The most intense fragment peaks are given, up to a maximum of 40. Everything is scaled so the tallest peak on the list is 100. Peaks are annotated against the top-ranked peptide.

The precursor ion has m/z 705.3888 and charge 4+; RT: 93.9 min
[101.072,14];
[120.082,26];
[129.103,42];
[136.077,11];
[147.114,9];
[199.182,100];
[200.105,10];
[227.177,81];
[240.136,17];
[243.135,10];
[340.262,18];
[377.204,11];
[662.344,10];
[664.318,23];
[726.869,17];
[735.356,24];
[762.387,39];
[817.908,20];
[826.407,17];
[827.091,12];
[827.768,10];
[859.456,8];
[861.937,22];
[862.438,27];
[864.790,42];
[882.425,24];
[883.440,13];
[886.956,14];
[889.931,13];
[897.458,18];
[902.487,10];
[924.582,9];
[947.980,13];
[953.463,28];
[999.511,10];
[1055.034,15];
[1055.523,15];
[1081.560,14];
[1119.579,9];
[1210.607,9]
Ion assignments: [(199.182, "a2"), (227.177, "b2"), (864.790, "y24+++"), (129.103, "y1-H2O"), (762.387, "y14++"), (953.463, "y9"), (862.438, "y16++ 13C"), (120.082, "immonium F"), (735.356, "y7"), (882.425, "y8"), (664.318, "y6"), (861.937, "y16++"), (817.908, "y15-NH3++"), (897.458, "y17++"), (340.262, "b3"), (726.869, "y13++"), (1055.034, "y20++"), (101.072, "immonium Q"), (1081.560, "y10"), (947.980, "y18++"), (827.091, "y23+++"), (377.204, "y3"), (902.487, "y25+++"), (243.135, "int LE"), (200.105, "int AQ"), (662.344, "y12++"), (147.114, "y1"), (924.582, "b8"), (1210.607, "y11")]
Best candidate: ILLLEKDVTAAQAELEKAFAGTETEK
How sure: 0.99
Elemental formula: C125H208N30O43
Calculated monoisotopic mass: 2817.5012 Da
Intensity explained: 84%
Source protein: CDK5 regulatory subunit-associated protein 2 (CDK5RAP2, Q96SN8)
Position in protein: 164-189
Protein's organism: Homo sapiens
Observed mass: 2817.526 Da
Order taken from the database: L4-K6, D7-V8, A11-Q12, G21-E23, T24-E25

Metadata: The origin of the sample is Homo sapiens. The study asks which proteins lenalidomide targets for ubiquitination and degradation in myeloid cells relevant to del(5q) myelodysplastic syndrome. Triplex SILAC-labelled cells treated with DMSO or lenalidomide at several doses were mixed and analysed both after diGly (K-ε-GG) ubiquitin remnant enrichment and at the whole proteome level, each with two label-swapped replicates and basic reversed-phase fractionation. Experimental condition: extract: whole proteome; method: triplex SILAC (light/medium/heavy), basic reversed-phase fractionation, Q Exactive; silac mix: light DMSO, medium lenalidomide 1 uM, heavy lenalidomide 10 uM; fraction: 21. Digestion enzyme: trypsin. The fragments were produced by HCD.